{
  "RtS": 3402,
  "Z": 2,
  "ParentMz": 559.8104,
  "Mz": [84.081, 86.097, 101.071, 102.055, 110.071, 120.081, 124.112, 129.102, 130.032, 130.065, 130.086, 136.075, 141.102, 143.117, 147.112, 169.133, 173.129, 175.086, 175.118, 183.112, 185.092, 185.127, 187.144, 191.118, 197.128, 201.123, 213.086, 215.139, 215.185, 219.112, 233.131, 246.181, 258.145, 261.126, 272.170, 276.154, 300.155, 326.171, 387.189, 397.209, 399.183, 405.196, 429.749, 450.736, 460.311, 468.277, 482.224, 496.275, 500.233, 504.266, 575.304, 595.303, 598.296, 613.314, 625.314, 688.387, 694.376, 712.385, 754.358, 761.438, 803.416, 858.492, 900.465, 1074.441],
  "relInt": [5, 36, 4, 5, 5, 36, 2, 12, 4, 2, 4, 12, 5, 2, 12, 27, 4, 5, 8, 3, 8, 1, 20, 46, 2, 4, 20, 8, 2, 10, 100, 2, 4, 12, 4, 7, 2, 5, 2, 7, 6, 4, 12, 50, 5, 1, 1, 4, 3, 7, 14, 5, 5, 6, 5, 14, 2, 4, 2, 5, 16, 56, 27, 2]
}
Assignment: M(+15.99)IPSVDTLVK
Assignment confidence: 0.99
Runners-up: n/a
Mods: oxidation on M1 | Calculated monoisotopic mass: 1117.6053 Da | Mass error: +0.8 ppm | Bond coverage: 5 of 9 | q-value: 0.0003
Labelled peaks: 147.112: y1, 246.181: y2, 460.311: y4, 761.438: y7, 858.492: y8, 429.749: y8^2, 261.126: b2, 129.102: y1-H2O, 130.086: y1-NH3, 197.128: b2-CH4SO, 595.303: b6-CH4SO, 233.131: a2, 399.183: internal PSVD, 500.233: internal PSVDT, 613.314: internal PSVDTL, 84.081: imm K-NH3, 86.097: imm L/I
Likely also present: AFPDLAVEEK (2+), giving 219.112: b2, 276.154: y2, 405.196: y3, 504.266: y4, 575.304: y5, 688.387: y6, 803.416: y7, 900.465: y8

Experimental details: The analysed material came from Nasonia vitripennis. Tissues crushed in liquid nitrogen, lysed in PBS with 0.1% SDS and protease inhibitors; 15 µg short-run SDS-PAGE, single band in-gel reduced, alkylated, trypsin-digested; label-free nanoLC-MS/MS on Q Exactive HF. Proteins were proteolysed with trypsin. Mass spectrometer used: Q Exactive HF.